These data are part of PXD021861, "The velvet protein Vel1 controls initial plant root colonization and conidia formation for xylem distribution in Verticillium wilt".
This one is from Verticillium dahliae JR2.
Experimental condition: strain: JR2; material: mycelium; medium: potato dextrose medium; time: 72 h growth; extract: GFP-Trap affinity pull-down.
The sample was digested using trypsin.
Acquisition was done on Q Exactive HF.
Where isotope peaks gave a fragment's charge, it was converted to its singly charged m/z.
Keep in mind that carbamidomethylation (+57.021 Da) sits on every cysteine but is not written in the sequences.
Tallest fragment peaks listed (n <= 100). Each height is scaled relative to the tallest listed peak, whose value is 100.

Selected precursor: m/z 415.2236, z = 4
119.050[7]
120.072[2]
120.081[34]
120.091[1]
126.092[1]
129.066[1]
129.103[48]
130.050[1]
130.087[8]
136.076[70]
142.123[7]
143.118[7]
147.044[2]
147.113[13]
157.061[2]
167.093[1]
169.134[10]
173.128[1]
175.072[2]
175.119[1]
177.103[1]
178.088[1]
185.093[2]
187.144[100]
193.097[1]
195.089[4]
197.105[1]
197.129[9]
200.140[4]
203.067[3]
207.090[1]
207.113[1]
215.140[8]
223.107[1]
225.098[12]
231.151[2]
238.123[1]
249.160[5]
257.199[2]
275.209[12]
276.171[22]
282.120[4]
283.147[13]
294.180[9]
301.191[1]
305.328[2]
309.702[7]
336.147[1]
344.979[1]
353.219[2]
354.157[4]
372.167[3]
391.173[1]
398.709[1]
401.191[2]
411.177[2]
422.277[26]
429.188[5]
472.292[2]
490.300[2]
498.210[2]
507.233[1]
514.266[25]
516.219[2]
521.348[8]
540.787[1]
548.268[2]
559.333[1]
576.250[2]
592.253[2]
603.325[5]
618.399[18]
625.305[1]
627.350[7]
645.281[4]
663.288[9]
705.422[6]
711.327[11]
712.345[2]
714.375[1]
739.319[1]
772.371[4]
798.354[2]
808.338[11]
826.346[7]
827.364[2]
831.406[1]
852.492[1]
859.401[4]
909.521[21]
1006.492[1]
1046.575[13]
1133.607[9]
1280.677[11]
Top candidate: TLYFSHGFSPVFKK
Probability: 99%
Other contenders: -
Mods: none
Chemical formula: C82H116N18O19
Calculated monoisotopic mass: 1656.8664 Da
Share of listed intensity explained: 69%
Bonds covered: 12 of 13
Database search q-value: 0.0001
From protein: Ketol-acid reductoisomerase, mitochondrial (BJF96_g7234, A0A2J8BXJ1)
Location: 173-186
Species: Verticillium dahliae
Measured neutral mass: 1656.865 Da
Stretches of unproven order: T1-L2
Peak annotations: 187.144 = a2 | 136.076 = immonium Y | 129.103 = y1-H2O | 120.081 = immonium F | 422.277 = y3 | 276.171 = internal FK | 909.521 = y8 | 618.399 = y5 | 147.113 = y1 | 1046.575 = y9 | 225.098 = internal SH | 275.209 = y2 | 1280.677 = y11 | 1133.607 = y10 | 197.129 = b2-H2O | 215.140 = b2 | 521.348 = y4 | 130.087 = y1-NH3 | 309.702 = y5²⁺ | 705.422 = y6 | 429.188 = internal FSHG | 282.120 = internal SHG | 195.089 = internal HG | 354.157 = internal FSH-H2O | 372.167 = internal FSH | 257.199 = y2-H2O | 472.292 = internal PVFK | 185.093 = internal SP | 353.219 = y6²⁺ | 197.105 = internal SH-CO | 852.492 = y7 | 301.191 = y5-NH3²⁺ | 167.093 = internal HG-CO